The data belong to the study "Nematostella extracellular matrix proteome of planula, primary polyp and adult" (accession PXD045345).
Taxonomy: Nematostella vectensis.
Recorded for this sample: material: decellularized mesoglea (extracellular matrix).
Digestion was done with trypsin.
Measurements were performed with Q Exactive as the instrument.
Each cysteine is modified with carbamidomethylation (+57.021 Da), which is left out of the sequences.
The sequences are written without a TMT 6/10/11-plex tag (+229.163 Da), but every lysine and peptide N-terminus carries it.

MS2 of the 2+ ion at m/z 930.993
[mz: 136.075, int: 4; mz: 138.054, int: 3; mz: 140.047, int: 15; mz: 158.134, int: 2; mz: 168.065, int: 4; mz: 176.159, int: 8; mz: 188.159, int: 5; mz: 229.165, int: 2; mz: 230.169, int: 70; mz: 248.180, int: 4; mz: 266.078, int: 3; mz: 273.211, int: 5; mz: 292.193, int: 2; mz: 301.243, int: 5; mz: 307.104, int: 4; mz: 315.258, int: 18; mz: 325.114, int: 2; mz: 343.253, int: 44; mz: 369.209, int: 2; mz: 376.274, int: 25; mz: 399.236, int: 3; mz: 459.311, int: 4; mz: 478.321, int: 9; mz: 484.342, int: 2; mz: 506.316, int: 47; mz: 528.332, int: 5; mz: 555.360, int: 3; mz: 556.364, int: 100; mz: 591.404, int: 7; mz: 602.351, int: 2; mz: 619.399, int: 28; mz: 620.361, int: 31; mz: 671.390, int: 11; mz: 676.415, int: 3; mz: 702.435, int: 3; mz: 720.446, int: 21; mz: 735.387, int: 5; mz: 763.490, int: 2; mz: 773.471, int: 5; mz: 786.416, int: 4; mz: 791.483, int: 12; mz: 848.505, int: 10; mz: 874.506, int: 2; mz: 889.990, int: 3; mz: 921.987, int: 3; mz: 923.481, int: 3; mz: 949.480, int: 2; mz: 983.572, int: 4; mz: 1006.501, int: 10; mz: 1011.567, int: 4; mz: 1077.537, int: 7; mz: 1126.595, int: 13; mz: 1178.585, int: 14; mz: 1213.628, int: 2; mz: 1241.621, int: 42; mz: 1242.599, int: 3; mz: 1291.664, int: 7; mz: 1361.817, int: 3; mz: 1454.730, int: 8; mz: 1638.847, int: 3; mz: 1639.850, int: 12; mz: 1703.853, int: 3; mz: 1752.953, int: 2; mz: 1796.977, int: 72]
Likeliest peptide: LYITAGYDDPM(ox)K
Probability correct: 0.99
Formula: C79[13C]8H135N15[15N]2O25S; Calculated mass: 1859.9745 Da; Explained intensity: 75%; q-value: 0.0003; Species: Nematostella vectensis
Peak annotations: 136.075 (Y immonium), 230.169 (whole tag), 315.258 (a1), 343.253 (b1), 376.274 (y1), 459.311 (y2-64), 478.321 (a2), 506.316 (b2), 556.364 (y3-64), 591.404 (a3), 602.351 (y3-18), 619.399 (b3), 620.361 (y3), 671.390 (y4-64), 702.435 (b4-18), 720.446 (b4), 735.387 (y4), 763.490 (a5), 773.471 (b5-18), 786.416 (y5-64), 791.483 (b5), 848.505 (b6), 921.987 (parent-18(2+)), 949.480 (y6-64), 983.572 (a7), 1006.501 (y7-64), 1011.567 (b7), 1077.537 (y8-64), 1126.595 (b8), 1178.585 (y9-64), 1213.628 (a9), 1241.621 (b9), 1291.664 (y10-64), 1454.730 (y11-64)